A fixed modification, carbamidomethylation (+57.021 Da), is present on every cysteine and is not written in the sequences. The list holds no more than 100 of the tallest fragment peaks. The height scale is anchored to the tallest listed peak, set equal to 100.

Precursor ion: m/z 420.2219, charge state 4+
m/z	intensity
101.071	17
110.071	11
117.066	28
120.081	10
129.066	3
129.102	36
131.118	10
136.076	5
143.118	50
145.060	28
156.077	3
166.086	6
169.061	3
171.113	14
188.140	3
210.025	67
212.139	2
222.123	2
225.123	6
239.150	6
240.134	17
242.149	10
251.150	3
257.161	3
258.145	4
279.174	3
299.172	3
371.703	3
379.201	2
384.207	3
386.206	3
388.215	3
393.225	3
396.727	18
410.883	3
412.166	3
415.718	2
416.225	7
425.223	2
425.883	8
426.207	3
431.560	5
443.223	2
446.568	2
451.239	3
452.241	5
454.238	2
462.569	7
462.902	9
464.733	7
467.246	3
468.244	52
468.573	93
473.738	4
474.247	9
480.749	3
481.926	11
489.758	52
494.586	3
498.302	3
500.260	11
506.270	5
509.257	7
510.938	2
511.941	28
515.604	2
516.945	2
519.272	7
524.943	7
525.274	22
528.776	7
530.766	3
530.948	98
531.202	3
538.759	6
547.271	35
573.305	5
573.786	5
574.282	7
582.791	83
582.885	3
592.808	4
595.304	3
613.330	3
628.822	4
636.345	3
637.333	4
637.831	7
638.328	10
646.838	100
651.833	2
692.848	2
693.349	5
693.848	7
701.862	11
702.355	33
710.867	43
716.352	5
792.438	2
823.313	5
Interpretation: SGLQKADADRKRDAF, probability 0.99
Modifications: none; Molecular formula: C70H116N24O24; Mass error: -0.6 ppm; Share of listed intensity explained: 59%; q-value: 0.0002; Protein: SRC kinase signaling inhibitor 1 (SRCIN1, Q9C0H9); Measured neutral mass: 1676.858 Da; Order not shown by the fragments: K11-A14
Fragment matches: 101.071: immonium Q, 117.066: a2, 120.081: immonium F, 143.118: GL-CO internal, 145.060: b2, 166.086: y1, 171.113: GL internal, 240.134: b3-H2O, 242.149: LQ internal, 257.161: QK internal, 258.145: b3, 299.172: GLQ internal, 384.207: y13^4+, 386.206: b4, 388.215: y6-NH3^2+, 396.727: y6^2+, 415.718: parent-H2O^4+, 431.560: y11^3+, 443.223: QKAD internal, 454.238: y7^2+, 474.247: y12^3+, 480.749: y8-H2O^2+, 489.758: y8^2+, 511.941: y13^3+, 530.948: y14^3+, 538.759: y9-NH3^2+, 547.271: y9^2+, 573.786: y10-H2O^2+, 574.282: y10-NH3^2+, 582.791: y10^2+, 636.345: y5, 637.831: y11-H2O^2+, 638.328: y11-NH3^2+, 646.838: y11^2+, 701.862: y12-H2O^2+, 702.355: y12-NH3^2+, 710.867: y12^2+

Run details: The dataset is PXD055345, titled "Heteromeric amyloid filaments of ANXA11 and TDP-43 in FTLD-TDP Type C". The sample was taken from Homo sapiens. Experimental condition: material: prefrontal cortex, sarkosyl-insoluble filament extract; clinical group: FTLD-TDP type C; extract: sarkosyl-insoluble, chymotrypsin digest; fraction: 1. The proteins underwent chymotrypsin digestion. For these measurements the instrument was Q Exactive Plus and fragmentation was done by HCD.